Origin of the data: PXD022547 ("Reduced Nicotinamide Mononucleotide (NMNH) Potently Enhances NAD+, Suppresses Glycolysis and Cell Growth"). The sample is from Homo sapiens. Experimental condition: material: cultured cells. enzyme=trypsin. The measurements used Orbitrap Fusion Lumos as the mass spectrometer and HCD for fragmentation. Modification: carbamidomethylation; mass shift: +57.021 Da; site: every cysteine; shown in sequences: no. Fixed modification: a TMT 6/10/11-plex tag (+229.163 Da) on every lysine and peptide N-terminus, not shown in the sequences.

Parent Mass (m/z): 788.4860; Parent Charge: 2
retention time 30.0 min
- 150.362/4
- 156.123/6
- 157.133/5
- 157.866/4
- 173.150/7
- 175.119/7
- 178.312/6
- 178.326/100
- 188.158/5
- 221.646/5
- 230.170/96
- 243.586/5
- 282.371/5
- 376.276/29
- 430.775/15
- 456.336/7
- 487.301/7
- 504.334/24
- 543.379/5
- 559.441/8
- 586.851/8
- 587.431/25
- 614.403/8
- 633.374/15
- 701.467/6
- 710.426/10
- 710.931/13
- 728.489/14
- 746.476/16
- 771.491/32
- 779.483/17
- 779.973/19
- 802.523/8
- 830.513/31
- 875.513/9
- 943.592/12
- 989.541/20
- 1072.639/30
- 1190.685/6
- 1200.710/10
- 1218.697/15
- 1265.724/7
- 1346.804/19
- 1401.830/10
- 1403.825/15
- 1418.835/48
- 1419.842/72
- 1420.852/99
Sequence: KNELEQK
Probability correct: 99%
Modified residues: only the fixed ones
Monoisotopic mass: 1574.9600 Da
Share of listed intensity explained: 39%
Bond coverage: 6 of 6
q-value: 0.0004
Protein: 26S proteasome non-ATPase regulatory subunit 14 (PSMD14, O00487)
Location: 209-215
Residues whose order the peaks leave open: none
Fragment matches: y1 (376.276); y2 (504.334); y3 (633.374); y5 (875.513); y6 (989.541); b1 (587.431); b2 (701.467); b3 (830.513); b4 (943.592); b5 (1072.639); b6 (1200.710); y2-NH3 (487.301); a1 (559.441); a3 (802.523); p-H2O 2+ (779.483); p-NH3 2+ (779.973); tag ion (230.170)